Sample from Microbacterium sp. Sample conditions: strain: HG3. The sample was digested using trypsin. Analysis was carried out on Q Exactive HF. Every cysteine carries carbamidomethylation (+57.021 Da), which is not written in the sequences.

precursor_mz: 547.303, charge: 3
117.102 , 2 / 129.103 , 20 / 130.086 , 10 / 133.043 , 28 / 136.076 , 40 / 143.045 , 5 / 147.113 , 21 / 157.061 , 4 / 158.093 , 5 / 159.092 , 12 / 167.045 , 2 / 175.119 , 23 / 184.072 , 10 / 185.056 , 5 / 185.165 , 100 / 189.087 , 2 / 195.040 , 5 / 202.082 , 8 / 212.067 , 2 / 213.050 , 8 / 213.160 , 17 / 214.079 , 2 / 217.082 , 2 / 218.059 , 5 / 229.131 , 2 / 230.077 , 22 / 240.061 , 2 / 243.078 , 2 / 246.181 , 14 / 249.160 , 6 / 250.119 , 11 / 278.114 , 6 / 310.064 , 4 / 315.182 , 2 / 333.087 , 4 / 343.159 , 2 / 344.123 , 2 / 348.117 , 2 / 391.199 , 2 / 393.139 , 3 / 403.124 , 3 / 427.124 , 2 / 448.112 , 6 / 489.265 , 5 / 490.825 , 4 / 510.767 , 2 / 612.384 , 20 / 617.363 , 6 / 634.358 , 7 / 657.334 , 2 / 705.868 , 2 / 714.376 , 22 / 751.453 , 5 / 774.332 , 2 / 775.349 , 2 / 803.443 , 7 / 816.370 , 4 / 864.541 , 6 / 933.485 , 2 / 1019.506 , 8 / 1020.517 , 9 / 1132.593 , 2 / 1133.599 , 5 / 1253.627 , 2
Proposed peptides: {"LVCGDDVLRPGVLAR": 0.90}
Monoisotopic mass: 1638.8876 Da; Intensity explained: 45%; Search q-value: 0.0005
Peak identities: y1 at 175.119 | y6 at 612.384 | y9^2 at 490.825 | y12^2 at 634.358 | y13^2 at 714.376 | b2 at 213.160 | y1-17 at 158.093 | y2-17 at 229.131 | y7-17 at 751.453 | y8-17 at 864.541 | y13-17^2 at 705.868 | a2 at 185.165 | internal-CGD at 333.087 | internal-CGDD at 448.112 | Imm-C(cam) at 133.043
Probably co-isolated: NDNYLSEWKNEVK, 3+, precursor 546.93. Ions: y1 at 147.113 | b2 at 230.077 | y2 at 246.181 | b3 at 344.123 | y4 at 489.265 | y5 at 617.363 | y6 at 803.443